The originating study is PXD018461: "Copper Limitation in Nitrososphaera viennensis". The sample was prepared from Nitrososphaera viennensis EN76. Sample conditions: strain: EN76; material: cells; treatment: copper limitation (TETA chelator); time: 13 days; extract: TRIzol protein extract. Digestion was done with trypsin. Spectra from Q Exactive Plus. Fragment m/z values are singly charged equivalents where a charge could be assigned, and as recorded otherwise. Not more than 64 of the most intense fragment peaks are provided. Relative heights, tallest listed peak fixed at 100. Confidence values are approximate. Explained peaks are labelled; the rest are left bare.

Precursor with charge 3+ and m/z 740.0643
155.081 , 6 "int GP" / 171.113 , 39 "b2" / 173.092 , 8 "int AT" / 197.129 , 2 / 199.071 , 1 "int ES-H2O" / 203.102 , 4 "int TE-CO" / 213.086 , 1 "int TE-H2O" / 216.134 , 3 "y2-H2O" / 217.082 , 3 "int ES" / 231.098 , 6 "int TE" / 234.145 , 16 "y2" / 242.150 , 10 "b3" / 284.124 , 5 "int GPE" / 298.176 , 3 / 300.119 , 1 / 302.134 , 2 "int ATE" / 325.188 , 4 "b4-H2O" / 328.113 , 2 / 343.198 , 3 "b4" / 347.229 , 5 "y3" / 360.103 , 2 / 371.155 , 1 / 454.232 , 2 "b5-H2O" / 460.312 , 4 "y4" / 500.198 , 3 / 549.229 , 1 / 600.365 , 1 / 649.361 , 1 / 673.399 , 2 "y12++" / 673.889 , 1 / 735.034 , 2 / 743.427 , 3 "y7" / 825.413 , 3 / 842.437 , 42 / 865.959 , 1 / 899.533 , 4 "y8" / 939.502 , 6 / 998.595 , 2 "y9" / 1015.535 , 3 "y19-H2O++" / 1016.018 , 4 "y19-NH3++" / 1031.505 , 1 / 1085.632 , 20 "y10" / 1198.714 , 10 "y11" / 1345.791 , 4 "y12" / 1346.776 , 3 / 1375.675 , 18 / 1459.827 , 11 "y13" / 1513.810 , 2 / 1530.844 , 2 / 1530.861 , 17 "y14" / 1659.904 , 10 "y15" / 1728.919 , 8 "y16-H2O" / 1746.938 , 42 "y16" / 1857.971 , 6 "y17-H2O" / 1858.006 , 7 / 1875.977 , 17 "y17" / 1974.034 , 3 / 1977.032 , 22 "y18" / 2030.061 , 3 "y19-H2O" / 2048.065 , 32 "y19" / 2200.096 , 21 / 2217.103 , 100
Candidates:
1. AVATESEANFISVRGPELLSK: 0.99
PTMs: none
Formula: C97H160N26O33
Error: +3.1 ppm
Intensity explained: 60%
Bonds covered: 16 of 20
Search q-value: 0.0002
From protein: AAA family ATPase, CDC48 subfamily protein (cdc48-6, A0A060HU21)
Protein positions: 503-523
Protein's organism: Nitrososphaera viennensis
Precursor neutral mass: 2217.171 Da